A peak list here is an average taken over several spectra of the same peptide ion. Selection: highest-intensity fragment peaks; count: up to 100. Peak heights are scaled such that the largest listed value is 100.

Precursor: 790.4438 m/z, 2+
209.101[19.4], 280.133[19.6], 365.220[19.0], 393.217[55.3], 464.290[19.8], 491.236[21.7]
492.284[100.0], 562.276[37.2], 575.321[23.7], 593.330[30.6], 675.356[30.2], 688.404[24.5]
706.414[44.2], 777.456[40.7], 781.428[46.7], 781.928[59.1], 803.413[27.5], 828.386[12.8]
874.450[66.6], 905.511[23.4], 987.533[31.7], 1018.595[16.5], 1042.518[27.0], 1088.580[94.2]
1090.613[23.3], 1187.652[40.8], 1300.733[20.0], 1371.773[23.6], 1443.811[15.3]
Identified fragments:
b5: 492.284
y11: 1088.580
y9: 874.450
parent-NH3²⁺: 781.928
b4: 393.217
parent-H2O²⁺: 781.428
b7: 706.414
y12: 1187.652
b8: 777.456
y6: 562.276
y10: 987.533
b6: 593.330
y7: 675.356
y8: 803.413
b7-H2O: 688.404
b6-H2O: 575.321
y14: 1371.773
b9: 905.511
y5: 491.236
y13: 1300.733
a5: 464.290
b3: 280.133
b2: 209.101
a4: 365.220
b10: 1018.595
Candidates, best first:
1) HAALVTIAQIAEGSAK: very high, 99%
Mods: none; Formula: C69H118N20O22; Intensity explained: 92%; Order not shown by the fragments: H1-A2, E12-K16

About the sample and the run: Sample origin: Zea mays. Fragmentation mode: CID.